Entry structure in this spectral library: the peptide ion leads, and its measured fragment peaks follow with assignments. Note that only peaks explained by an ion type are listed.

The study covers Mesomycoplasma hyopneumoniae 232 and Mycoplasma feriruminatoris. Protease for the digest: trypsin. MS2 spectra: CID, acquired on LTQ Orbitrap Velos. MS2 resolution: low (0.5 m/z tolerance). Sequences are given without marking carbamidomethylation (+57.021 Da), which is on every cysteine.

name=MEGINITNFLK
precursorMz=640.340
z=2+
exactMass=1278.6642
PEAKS
Masse 233.04, Int. 92 (a(2)+)
Masse 260.16, Int. 33 (y(2)+)
Masse 261.03, Int. 211 (b(2)+)
Masse 318.09, Int. 218 (b(3)+)
Masse 403.17, Int. 246 (a(4)+)
Masse 407.27, Int. 59 (y(3)+)
Masse 431.20, Int. 96 (b(4)+)
Masse 521.33, Int. 168 (y(4)+)
Masse 522.37, Int. 41 (y(4)+ isotope)
Masse 527.39, Int. 36 (b(5)-H2O+)
Masse 528.30, Int. 116 (b(5)-NH3+)
Masse 545.35, Int. 58 (b(5)+)
Masse 658.44, Int. 57 (b(6)+)
Masse 735.43, Int. 246 (y(6)+)
Masse 736.45, Int. 85 (y(6)+ isotope)
Masse 849.55, Int. 999 (y(7)+)
Masse 850.51, Int. 362 (y(7)+ isotope)
Masse 873.47, Int. 34 (b(8)+)
Masse 962.66, Int. 66 (y(8)+)
Masse 963.65, Int. 34 (y(8)+ isotope)
Masse 1003.58, Int. 38 (b(9)-NH3+)
Masse 1019.59, Int. 755 (y(9)+)
Masse 1020.63, Int. 347 (y(9)+ isotope)
Masse 1133.67, Int. 44 (b(10)+)
Masse 1148.70, Int. 102 (y(10)+)
Masse 1149.67, Int. 43 (y(10)+ isotope)
Confidence: near certain

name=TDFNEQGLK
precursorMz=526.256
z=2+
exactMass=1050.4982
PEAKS
Masse 189.12, Int. 79 (a(2)+)
Masse 217.04, Int. 260 (b(2)+)
Masse 317.18, Int. 196 (y(3)+)
Masse 346.14, Int. 64 (b(3)-H2O+)
Masse 364.20, Int. 67 (b(3)+)
Masse 418.31, Int. 349 (y(7)++)
Masse 445.28, Int. 177 (y(4)+)
Masse 475.94, Int. 123 (y(8)++)
Masse 478.07, Int. 83 (b(4)+)
Masse 574.32, Int. 239 (y(5)+)
Masse 688.38, Int. 510 (y(6)+)
Masse 689.43, Int. 179 (y(6)+ isotope)
Masse 707.35, Int. 64 (a(6)+)
Masse 818.46, Int. 78 (y(7)-NH3+)
Masse 835.42, Int. 999 (y(7)+)
Masse 836.43, Int. 329 (y(7)+ isotope)
Masse 888.43, Int. 127 (b(8)-NH3+)
Masse 905.43, Int. 61 (b(8)+)
Confidence: near certain

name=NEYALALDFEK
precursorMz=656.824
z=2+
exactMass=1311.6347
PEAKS
Masse 226.06, Int. 99 (b(2)-H2O+)
Masse 244.05, Int. 187 (b(2)+)
Masse 390.22, Int. 88 (b(3)-NH3+)
Masse 407.18, Int. 506 (b(3)+)
Masse 408.20, Int. 115 (b(3)+ isotope)
Masse 423.25, Int. 195 (y(3)+)
Masse 461.15, Int. 129 (b(4)-NH3+)
Masse 478.19, Int. 275 (b(4)+)
Masse 479.28, Int. 79 (b(4)+ isotope)
Masse 535.49, Int. 59 (y(9)++)
Masse 538.28, Int. 505 (y(4)+)
Masse 539.27, Int. 134 (y(4)+ isotope)
Masse 563.39, Int. 60 (a(5)+)
Masse 574.35, Int. 112 (b(5)-NH3+)
Masse 591.32, Int. 243 (b(5)+)
Masse 662.34, Int. 87 (b(6)+)
Masse 722.42, Int. 999 (y(6)+)
Masse 723.45, Int. 436 (y(6)+ isotope)
Masse 758.42, Int. 191 (b(7)-NH3+)
Masse 759.44, Int. 76 (b(7)-NH3+ isotope)
Masse 775.44, Int. 184 (b(7)+)
Masse 776.45, Int. 84 (b(7)+ isotope)
Masse 835.49, Int. 722 (y(7)+)
Masse 836.52, Int. 396 (y(7)+ isotope)
Masse 890.45, Int. 85 (b(8)+)
Masse 906.53, Int. 736 (y(8)+)
Masse 907.56, Int. 369 (y(8)+ isotope)
Masse 1069.59, Int. 705 (y(9)+)
Masse 1070.61, Int. 502 (y(9)+ isotope)
Masse 1166.59, Int. 72 (b(10)+)
Confidence: near certain

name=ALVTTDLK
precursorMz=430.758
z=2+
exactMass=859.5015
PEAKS
Masse 147.08, Int. 30 (y(1)+)
Masse 157.09, Int. 192 (a(2)+)
Masse 185.10, Int. 281 (b(2)+)
Masse 260.22, Int. 112 (y(2)+)
Masse 284.20, Int. 112 (b(3)+)
Masse 338.68, Int. 99 (y(6)++)
Masse 375.29, Int. 18 (y(3)+)
Masse 395.28, Int. 33 (y(7)++)
Masse 476.32, Int. 83 (y(4)+)
Masse 577.39, Int. 488 (y(5)+)
Masse 578.37, Int. 68 (y(5)+ isotope)
Masse 583.45, Int. 30 (b(6)-H2O+)
Masse 601.45, Int. 40 (b(6)+)
Masse 658.39, Int. 48 (y(6)-H2O+)
Masse 659.56, Int. 18 (y(6)-H2O+ isotope)
Masse 676.46, Int. 999 (y(6)+)
Masse 677.45, Int. 171 (y(6)+ isotope)
Confidence: near certain